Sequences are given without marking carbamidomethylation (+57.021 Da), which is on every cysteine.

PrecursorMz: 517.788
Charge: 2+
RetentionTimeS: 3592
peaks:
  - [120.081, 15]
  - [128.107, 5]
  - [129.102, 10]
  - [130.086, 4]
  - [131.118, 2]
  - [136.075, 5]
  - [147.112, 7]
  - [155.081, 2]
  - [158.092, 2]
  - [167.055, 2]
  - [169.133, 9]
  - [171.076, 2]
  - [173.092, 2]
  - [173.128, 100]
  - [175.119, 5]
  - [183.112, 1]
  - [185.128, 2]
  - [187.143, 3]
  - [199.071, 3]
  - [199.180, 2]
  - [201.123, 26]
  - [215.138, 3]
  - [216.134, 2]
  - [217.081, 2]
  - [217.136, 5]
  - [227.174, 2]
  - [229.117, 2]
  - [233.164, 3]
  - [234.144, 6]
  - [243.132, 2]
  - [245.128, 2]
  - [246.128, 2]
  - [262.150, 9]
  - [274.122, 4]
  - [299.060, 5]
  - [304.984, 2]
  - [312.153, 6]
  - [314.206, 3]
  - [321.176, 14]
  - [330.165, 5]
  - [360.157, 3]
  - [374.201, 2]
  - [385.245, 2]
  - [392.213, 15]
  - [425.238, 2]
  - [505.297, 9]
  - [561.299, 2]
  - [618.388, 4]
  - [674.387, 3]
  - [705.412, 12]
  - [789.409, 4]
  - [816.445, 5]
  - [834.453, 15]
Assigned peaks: 147.11: y1 +K, 234.14: y2 +S, 321.18: y3 +S, 392.21: y4 +A, 505.30: y5 +L, 705.41: y7 +SL, 834.45: y8 +E, 201.12: b2 +SL, 330.17: b3 +E, 129.10: y1-H2O, 130.09: y1-NH3, 216.13: y2-H2O, 374.20: y4-H2O, 816.45: y8-H2O, 183.11: b2-H2O, 312.15: b3-H2O, 173.13: a2, 185.13: internal LA, 199.07: internal ES-H2O, 199.18: internal LL-CO, 215.14: internal LE-CO, 217.08: internal ES, 227.17: internal LL, 243.13: internal LE, 314.21: internal SLL, 385.25: internal SLLA
Candidate peptides: {"SLESLLASSK": "99%"}
Elemental formula: C44H79N11O17
Calculated monoisotopic mass: 1033.5655 Da
Backbone bonds with an ion: 7 of 9
Protein: Inactive serine/threonine-protein kinase TEX14 (Tex14, Q7M6U3)
Residues: 1221-1230
Organism: Mus musculus
Residues whose order the peaks leave open: S1-L2, S4-L5

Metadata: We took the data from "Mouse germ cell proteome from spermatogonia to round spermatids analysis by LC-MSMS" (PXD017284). This one is from Mus musculus. The digesting enzyme was trypsin. The mass spectrometer used was Q Exactive HF, with HCD as the fragmentation method.